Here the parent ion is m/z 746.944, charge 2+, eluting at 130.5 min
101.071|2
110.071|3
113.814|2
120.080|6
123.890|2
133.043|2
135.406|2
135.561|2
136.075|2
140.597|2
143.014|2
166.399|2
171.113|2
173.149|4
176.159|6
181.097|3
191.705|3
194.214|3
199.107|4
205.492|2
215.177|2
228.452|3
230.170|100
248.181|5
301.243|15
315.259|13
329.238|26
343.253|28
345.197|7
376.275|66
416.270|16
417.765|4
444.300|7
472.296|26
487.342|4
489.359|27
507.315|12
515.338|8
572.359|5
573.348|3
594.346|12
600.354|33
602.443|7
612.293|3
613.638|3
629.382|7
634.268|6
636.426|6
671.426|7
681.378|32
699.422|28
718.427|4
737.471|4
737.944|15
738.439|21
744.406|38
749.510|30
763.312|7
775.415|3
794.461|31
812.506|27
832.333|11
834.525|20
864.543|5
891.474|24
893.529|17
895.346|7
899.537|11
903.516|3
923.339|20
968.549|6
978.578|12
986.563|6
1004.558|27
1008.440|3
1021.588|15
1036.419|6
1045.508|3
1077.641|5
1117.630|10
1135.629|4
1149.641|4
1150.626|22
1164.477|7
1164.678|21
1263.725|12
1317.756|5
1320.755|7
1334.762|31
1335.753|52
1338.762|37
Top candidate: [TMT6plex]-LEQVLSSMK[TMT6plex]
Estimated probability: 99%
Mods: a TMT 6/10/11-plex tag on the N-terminus and a TMT 6/10/11-plex tag on K9
Chemical formula: C60[13C]8H119N13[15N]2O19S
Calculated mass: 1491.8736 Da
Matched intensity: 45%
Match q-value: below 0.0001
Protein: Isocitrate dehydrogenase [NAD] subunit, mitochondrial (IDH3B, A0ABI7Z059)
Location: 97-105
Precursor neutral mass: 1491.873 Da
Assignments:
  101.07 Q immonium
  230.17 cleaved tag
  315.26 a1
  343.25 b1
  376.28 y1
  444.30 a2
  472.30 b2
  507.32 y2
  572.36 a3
  594.35 y3
  600.35 b3
  671.43 a4
  681.38 y4
  699.42 b4
  794.46 y5
  812.51 b5
  893.53 y6
  899.54 b6
  986.56 b7
  1004.56 y7-NH3
  1021.59 y7
  1150.63 y8

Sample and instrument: The sample was taken from Felis catus. Experimental condition: material: kidney cortex. Digestion: trypsin. Note that the instrument was Orbitrap Fusion Lumos.